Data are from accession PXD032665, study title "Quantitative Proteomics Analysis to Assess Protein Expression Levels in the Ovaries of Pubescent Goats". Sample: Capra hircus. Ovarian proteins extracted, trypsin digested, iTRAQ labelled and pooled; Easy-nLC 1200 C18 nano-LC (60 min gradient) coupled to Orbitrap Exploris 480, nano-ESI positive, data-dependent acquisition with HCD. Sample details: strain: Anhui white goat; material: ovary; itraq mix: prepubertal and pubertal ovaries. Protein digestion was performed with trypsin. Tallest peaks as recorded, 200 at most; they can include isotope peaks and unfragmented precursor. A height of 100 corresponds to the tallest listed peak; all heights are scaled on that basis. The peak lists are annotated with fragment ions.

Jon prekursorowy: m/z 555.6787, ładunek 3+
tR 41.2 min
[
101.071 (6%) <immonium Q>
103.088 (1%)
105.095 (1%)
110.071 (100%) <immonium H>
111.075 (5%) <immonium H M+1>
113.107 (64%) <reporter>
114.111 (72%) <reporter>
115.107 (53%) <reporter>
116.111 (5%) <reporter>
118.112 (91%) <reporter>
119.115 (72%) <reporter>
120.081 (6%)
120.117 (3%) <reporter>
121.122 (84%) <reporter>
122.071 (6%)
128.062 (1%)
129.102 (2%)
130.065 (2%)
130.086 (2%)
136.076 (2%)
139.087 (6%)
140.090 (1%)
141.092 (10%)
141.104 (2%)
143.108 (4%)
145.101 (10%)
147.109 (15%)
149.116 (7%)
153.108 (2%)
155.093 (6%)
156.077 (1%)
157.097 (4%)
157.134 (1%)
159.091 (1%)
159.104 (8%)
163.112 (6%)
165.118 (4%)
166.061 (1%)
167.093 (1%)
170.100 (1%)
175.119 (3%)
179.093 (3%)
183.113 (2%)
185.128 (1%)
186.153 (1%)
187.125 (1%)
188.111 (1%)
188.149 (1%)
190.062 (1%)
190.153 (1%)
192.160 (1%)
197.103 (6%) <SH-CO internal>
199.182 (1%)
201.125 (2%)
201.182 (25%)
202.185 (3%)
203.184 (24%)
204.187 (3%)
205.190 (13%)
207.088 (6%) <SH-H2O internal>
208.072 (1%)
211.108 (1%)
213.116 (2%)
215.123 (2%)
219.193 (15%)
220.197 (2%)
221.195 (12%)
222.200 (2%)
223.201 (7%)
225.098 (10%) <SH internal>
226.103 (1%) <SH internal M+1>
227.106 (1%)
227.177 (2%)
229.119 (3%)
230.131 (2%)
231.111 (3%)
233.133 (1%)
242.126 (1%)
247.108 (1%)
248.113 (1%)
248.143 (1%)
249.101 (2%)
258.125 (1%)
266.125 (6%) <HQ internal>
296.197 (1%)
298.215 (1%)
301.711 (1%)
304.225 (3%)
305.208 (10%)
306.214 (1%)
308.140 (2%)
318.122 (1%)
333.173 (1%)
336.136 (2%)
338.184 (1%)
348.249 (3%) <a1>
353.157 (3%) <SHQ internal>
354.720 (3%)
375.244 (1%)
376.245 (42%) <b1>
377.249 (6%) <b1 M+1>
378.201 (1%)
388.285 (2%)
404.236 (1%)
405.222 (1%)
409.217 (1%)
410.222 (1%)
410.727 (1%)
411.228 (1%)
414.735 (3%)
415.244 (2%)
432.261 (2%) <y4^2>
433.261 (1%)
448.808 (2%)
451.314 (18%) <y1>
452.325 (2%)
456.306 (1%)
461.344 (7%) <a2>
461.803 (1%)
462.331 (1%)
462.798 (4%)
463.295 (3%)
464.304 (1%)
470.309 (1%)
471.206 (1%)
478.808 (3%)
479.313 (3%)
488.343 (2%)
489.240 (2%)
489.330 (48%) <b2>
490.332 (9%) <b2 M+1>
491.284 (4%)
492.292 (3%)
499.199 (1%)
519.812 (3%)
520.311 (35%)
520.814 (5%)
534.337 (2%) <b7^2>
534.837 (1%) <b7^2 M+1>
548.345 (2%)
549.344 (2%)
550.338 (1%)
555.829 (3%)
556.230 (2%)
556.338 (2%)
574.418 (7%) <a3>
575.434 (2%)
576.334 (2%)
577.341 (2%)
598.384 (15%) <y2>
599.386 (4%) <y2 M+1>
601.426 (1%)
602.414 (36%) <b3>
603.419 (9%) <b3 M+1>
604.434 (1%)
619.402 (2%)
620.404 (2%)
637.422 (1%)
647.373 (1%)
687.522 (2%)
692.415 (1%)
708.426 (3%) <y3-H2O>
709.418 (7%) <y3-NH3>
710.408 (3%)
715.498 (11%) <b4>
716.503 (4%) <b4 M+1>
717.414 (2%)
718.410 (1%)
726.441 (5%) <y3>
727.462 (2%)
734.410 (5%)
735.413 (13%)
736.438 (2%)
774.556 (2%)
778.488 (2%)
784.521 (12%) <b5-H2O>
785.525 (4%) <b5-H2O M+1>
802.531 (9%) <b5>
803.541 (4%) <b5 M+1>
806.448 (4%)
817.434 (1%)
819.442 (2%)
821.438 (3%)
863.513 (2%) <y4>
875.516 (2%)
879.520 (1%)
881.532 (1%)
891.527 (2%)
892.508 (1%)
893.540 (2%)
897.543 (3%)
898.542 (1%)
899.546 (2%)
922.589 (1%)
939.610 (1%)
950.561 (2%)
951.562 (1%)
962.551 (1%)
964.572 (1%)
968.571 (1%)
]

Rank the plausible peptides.
[iTRAQ8plex]-ALLLSHQFK[iTRAQ8plex] - 0.99

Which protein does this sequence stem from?
Transmembrane protein 201 (TMEM201, A0A452G777), residues 183 to 191 (shared; other genes: 1).

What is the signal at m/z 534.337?
The peak at m/z 534.337 is assigned to b7^2, which represents the first 7 residues (ALLLSHQ), charge 2+.

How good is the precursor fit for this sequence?
By calculation the m/z is 555.6818, which means an error of -5.5 ppm.

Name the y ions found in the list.
y1, y2, y3 and y4.